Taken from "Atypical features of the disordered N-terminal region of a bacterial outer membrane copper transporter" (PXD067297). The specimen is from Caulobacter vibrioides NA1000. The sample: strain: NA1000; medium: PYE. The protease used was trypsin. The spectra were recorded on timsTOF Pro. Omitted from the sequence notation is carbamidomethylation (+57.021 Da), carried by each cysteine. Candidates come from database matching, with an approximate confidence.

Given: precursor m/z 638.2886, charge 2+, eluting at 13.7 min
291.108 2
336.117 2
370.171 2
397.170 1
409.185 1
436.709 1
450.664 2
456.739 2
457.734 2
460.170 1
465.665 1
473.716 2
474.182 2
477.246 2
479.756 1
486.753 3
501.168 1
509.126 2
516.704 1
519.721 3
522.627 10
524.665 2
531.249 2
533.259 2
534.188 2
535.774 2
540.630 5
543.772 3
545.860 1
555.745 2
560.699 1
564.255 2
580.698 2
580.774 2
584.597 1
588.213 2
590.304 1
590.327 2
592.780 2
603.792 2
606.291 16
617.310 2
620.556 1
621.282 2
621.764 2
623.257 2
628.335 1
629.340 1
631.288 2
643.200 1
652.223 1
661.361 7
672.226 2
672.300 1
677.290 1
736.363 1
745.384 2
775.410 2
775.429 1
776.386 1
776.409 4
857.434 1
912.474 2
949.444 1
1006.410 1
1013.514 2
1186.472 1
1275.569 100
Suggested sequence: DM(ox)THNAISNTR (very likely, 90%)
Precursor error: -3.7 ppm | Cleavages seen: 7 of 10
Explained peaks: a3+ at 336.117 | y8++ at 456.739 | y4+ at 477.246 | b4+ at 501.168 | y10++ at 580.774 | y5+ at 590.327 | prec-CH4SO++ at 606.291 | y6+ at 661.361 | y7+ at 775.410 | y8+ at 912.474 | y9+ at 1013.514 | prec+ at 1275.569